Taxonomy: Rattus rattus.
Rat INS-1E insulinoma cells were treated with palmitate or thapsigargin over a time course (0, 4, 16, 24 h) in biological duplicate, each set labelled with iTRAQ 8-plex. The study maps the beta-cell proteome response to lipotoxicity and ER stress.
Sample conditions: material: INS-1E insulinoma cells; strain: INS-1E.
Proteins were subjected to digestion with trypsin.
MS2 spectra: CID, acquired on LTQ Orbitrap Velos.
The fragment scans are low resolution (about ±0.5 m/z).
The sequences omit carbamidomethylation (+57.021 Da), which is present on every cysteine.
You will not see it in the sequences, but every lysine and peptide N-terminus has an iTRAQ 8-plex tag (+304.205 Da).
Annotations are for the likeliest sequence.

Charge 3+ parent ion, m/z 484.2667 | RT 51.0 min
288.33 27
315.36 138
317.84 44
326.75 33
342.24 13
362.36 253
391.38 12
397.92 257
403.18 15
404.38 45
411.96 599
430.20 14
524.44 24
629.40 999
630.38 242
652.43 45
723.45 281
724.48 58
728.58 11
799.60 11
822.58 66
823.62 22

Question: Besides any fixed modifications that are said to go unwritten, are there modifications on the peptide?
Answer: Yes, list oxidation on M3.

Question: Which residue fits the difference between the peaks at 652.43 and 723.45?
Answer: The spacing comes out at 71.02. That corresponds to alanine (A), residue mass 71.04.

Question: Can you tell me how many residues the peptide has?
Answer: Length: 10 residues.

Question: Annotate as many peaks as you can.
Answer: 288.33 (y2) | 629.40 (y5) | 315.36 (y5²⁺) | 728.58 (y6) | 799.60 (y7) | 524.44 (y9²⁺) | 404.38 (b1) | 652.43 (b3) | 326.75 (b3²⁺) | 723.45 (b4) | 362.36 (b4²⁺) | 822.58 (b5) | 411.96 (b5²⁺) | 630.38 (y5 isotope) | 724.48 (b4 isotope) | 823.62 (b5 isotope)

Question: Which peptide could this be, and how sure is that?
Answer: VTM[Oxidation]AVPEDLR
Chance of being right: 0.99

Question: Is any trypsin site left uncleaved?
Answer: Zero.